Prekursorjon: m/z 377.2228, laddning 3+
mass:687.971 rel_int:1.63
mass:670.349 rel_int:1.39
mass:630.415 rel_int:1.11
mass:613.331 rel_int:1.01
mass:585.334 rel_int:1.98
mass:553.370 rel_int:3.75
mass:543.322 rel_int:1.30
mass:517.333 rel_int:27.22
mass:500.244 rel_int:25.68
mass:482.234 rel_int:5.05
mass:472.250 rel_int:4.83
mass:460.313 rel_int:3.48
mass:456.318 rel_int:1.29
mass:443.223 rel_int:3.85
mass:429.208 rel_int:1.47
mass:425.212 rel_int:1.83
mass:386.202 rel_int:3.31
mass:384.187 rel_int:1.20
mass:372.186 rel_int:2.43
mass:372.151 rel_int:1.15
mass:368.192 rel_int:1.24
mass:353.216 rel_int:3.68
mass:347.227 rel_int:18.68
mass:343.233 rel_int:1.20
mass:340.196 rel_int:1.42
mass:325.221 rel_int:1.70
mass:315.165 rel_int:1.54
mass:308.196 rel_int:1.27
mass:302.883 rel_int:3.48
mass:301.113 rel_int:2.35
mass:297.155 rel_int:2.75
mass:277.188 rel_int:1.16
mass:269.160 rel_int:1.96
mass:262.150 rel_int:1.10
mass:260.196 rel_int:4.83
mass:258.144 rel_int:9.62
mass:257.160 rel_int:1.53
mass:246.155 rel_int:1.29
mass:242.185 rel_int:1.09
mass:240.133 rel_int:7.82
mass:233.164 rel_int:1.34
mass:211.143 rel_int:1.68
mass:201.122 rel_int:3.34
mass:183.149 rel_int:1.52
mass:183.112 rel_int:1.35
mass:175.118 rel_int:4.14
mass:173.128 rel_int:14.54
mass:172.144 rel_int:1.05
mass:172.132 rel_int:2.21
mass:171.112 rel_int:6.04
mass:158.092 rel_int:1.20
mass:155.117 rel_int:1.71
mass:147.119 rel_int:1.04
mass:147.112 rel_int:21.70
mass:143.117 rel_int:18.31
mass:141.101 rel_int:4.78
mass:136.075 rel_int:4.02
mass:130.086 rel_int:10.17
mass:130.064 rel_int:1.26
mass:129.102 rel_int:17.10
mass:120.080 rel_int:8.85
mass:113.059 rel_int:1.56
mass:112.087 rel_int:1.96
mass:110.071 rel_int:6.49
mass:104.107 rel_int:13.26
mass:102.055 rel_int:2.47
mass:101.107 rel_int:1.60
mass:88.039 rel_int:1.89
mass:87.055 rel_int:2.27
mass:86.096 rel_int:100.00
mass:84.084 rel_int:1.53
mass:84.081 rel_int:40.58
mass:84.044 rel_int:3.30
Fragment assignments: y1 = 147.112, y2 = 260.196, y3 = 347.227, y4 = 460.313, y5 = 517.333, y6 = 630.415, b3 = 315.165, b4 = 386.202, b5 = 443.223, b6 = 500.244, b7 = 613.331, b8 = 670.349, y1-H2O = 129.102, y1-NH3 = 130.086, y2-H2O = 242.185, b2-NH3 = 183.112, b3-H2O = 297.155, b4-H2O = 368.192, b5-H2O = 425.212, b6-H2O = 482.234, a1 = 101.107, a2 = 172.144, a6 = 472.250, a7 = 585.334, internal GL-CO = 143.117, internal GL = 171.112, internal IS-CO = 173.128, internal IS = 201.122, internal GIS-H2O = 240.133, internal GIS = 258.144, internal DAGG = 301.113, Imm-K-NH3 = 84.081, Imm-L/I = 86.096, Imm-D = 88.039
Sequence: KADAGGLGISIK (confident)
PTMs: none
Calculated mass: 1128.6503 Da
Error: -3.3 ppm
Intensity explained: 79%
Backbone bonds with an ion: 9 of 11
Observed mass: 1128.647 Da
Residues the ladder does not order: K1-D3

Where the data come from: organism=Mus musculus. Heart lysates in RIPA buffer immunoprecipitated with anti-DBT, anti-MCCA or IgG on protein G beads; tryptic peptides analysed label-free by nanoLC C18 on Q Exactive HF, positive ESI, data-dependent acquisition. Experimental condition: genotype: wild type; treatment: anti-DBT antibody pull-down. Digested with trypsin. Fragmentation: HCD.